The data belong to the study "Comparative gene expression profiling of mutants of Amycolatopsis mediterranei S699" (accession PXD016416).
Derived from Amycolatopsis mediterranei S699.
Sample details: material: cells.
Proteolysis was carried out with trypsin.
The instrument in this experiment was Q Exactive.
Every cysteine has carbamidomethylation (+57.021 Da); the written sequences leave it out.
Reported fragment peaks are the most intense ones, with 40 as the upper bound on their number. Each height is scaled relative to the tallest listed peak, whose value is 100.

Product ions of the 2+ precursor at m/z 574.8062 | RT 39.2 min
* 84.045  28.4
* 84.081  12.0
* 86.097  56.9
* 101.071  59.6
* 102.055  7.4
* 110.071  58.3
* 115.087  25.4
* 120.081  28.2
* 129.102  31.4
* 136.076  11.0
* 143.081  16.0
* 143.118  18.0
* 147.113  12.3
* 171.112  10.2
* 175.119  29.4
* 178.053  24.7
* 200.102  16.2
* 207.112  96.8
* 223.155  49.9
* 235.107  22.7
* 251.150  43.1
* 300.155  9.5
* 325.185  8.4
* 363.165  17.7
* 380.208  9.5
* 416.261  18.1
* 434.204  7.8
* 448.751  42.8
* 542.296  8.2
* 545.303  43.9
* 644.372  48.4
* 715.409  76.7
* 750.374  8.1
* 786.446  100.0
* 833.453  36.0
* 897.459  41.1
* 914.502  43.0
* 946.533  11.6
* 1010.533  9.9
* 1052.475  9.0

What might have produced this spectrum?
SFQAAVEQLR (firm)

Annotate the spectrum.
84.045 immonium E-H2O, 86.097 immonium L/I, 101.071 immonium Q, 102.055 immonium E, 115.087 int AA-CO, 120.081 immonium F, 143.081 int AA, 143.118 int AV-CO, 171.112 int AV, 175.119 y1, 200.102 int QA, 207.112 a2, 235.107 b2, 300.155 int AVE, 363.165 b3, 416.261 y3, 434.204 b4, 448.751 y8-H2O 2+, 545.303 y4, 644.372 y5, 715.409 y6, 786.446 y7, 914.502 y8

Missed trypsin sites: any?
None present.

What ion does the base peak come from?
The m/z 786.446 peak is y7, meaning the last 7 residues (AAVEQLR), charge 1+.